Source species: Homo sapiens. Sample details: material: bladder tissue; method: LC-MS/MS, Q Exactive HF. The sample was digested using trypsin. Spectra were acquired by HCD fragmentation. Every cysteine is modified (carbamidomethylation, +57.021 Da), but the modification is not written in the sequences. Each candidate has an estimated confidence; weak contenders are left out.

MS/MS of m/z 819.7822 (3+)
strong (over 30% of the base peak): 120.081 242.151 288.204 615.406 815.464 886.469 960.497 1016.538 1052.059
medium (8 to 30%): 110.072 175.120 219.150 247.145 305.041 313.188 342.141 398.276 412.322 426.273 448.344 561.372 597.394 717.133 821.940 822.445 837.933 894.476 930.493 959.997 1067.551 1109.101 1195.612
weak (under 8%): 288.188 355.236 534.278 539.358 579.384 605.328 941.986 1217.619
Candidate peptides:
- AGLLALMLHQTIQHDPLTTDLR	confident
Chemical formula: C108H181N31O32S
Bonds covered: 13 of 21
From protein: CXXC-type zinc finger protein 1 (CXXC1, Q9P0U4)
Residues: 630-651
Identified fragments: [(175.120, "y1"), (288.204, "y2"), (605.328, "y5"), (815.464, "y7"), (930.493, "y8"), (1067.551, "y9"), (534.278, "y9++"), (1195.612, "y10"), (837.933, "y14++"), (894.476, "y15++"), (959.997, "y16++"), (1016.538, "y17++"), (1052.059, "y18++"), (242.151, "b3"), (355.236, "b4"), (426.273, "b5"), (539.358, "b6"), (821.940, "b15++"), (398.276, "a5"), (110.072, "H immonium"), (822.445, "b15++ M+1"), (960.497, "y16++ M+1")]